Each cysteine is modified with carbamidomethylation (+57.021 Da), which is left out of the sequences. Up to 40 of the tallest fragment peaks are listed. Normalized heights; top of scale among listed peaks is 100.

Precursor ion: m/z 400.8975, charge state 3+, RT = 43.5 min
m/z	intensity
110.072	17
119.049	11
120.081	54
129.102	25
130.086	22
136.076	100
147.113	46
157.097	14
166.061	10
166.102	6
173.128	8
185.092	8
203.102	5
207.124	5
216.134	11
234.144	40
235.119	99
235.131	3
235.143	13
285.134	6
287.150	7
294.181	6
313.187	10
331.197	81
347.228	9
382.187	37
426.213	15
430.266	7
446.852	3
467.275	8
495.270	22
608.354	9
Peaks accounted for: imm(Y) at 136.076; b2 at 235.119; y3 at 331.197; imm(F) at 120.081; y1 at 147.113; y2 at 234.144; b3 at 382.187; y1-H2O at 129.102; y1-NH3 at 130.086; b4 at 495.270; imm(H) at 110.072; y3-H2O++ at 157.097; y2-H2O at 216.134; y3-H2O at 313.187; b5 at 608.354; PS internal at 185.092; a4 at 467.275; y4 at 430.266; y3++ at 166.102; HF internal at 285.134; a2 at 207.124
Peptide matches: {"PHFIIYVPSK": 0.99}
Formula: C60H89N13O13
Specificity: one end was not made by the enzyme

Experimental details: Source species: Mus musculus. Citrated plasma diluted, heparin affinity chromatography, 2 M NaCl eluate adsorbed on StrataClean beads, on-bead trypsin digestion, yeast enolase spike; nanoLC C18 2 h gradient, Q Exactive top10 data-dependent acquisition, Top3 label-free quantification. Sample details: strain: CD1; material: plasma; extract: heparin-bound fraction; health: normal pancreas. Peptides were generated by digestion with trypsin. Instrument of acquisition: Q Exactive.